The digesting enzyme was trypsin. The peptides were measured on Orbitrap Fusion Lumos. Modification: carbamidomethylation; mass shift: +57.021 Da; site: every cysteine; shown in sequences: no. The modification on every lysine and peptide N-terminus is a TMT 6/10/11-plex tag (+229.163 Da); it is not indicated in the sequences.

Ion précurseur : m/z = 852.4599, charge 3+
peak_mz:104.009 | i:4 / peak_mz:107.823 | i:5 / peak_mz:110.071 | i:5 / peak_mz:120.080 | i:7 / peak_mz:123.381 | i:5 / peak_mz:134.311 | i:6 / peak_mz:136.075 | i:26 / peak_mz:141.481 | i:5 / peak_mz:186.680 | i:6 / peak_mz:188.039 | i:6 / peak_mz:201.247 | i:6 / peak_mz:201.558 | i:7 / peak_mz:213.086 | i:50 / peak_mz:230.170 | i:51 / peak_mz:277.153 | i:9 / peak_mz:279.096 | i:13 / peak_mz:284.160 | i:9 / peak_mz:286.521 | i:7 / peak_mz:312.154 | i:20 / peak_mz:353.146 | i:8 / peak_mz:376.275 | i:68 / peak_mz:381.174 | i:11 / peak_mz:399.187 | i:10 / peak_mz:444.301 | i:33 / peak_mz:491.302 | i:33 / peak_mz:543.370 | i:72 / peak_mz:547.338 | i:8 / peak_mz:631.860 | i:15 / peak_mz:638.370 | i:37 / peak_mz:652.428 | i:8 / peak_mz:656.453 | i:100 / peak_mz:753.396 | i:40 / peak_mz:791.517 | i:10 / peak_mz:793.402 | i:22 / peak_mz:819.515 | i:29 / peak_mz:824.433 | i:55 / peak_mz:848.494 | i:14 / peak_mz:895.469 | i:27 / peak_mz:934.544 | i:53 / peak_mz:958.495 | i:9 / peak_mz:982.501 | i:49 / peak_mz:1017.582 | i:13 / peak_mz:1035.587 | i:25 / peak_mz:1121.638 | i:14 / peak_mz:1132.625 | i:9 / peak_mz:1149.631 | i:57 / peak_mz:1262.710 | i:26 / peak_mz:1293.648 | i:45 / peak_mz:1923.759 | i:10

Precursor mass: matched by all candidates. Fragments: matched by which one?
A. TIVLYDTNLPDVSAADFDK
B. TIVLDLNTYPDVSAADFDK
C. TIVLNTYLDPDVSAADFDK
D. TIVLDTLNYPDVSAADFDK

Candidate A. Compare the matched b and y ions: 16 for A, 12 for B, 12 for C and 12 for D.

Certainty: very strong
Fragment matches: {"120.080": "imm F", "136.075": "imm Y", "213.086": "int. PD", "230.170": "tag ion", "277.153": "int. LY", "279.096": "int. YD", "312.154": "int. PDV", "376.275": "y(1)", "399.187": "int. PDVS", "444.301": "b(2)", "491.302": "y(2)", "543.370": "b(3)", "638.370": "y(3)", "656.453": "b(4)", "753.396": "y(4)", "791.517": "a(5)", "819.515": "b(5)", "824.433": "y(5)", "895.469": "y(6)", "934.544": "b(6)", "982.501": "y(7)", "1017.582": "b(7)-H2O", "1035.587": "b(7)", "1121.638": "a(8)", "1149.631": "b(8)", "1262.710": "b(9)", "1293.648": "y(10)"}